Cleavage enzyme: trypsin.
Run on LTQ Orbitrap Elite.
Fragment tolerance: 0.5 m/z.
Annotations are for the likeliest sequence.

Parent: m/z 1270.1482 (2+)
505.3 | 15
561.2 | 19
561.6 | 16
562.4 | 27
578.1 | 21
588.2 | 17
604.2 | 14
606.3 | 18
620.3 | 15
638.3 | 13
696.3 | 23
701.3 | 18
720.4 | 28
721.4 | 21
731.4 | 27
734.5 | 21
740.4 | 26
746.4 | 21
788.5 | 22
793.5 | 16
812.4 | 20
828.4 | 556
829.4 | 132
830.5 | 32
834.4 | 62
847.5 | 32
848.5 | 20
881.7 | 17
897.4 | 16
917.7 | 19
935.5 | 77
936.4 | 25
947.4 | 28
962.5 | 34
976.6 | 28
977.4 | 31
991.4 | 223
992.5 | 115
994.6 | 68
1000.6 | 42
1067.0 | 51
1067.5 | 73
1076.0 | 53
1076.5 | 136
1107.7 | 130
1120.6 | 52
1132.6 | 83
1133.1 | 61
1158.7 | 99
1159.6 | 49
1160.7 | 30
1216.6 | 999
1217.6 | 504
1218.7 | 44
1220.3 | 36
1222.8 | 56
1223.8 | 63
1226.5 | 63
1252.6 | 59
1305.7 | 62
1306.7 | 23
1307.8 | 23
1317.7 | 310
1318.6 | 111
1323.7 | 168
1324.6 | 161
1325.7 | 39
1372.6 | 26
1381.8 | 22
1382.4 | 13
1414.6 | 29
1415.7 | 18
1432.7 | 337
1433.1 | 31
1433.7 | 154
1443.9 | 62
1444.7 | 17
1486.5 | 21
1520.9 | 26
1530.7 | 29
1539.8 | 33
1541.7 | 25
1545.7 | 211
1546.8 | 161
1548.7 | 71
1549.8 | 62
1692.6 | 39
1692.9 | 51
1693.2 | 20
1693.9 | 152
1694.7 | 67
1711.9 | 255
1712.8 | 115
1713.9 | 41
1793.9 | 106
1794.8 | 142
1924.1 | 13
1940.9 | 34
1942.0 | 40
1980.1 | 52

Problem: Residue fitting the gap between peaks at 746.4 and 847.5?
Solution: Delta = 101.1; match: threonine (T) (residue mass 101.0).

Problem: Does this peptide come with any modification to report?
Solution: None.

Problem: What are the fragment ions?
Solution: 731.4 y7, 828.4 y8, 991.4 y9, 1216.6 y12, 1317.7 y13, 1432.7 y14, 1545.7 y15, 1692.9 y16, 1793.9 y17, 1940.9 y18, 1076.5 y20^2, 1132.6 y21^2, 746.4 b6, 847.5 b7, 994.6 b8, 1107.7 b9, 1222.8 b10, 1323.7 b11, 1548.7 b14, 1711.9 b15, 1414.6 y14-18, 976.6 b8-18, 977.4 b8-17, 1305.7 b11-18, 1530.7 b14-18, 1693.9 b15-18, 1520.9 a14, 848.5 b7+i, 992.5 y9+i, 1217.6 y12+i, 1318.6 y13+i, 1324.6 b11+i, 1546.8 y15+i, 1549.8 b14+i, 1694.7 b15-18+i, 1712.8 b15+i, 1794.8 y17+i, 1942.0 y18+i

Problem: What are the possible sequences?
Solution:
  FQLPLFTFIDTPGAYPGIGAEER (99%)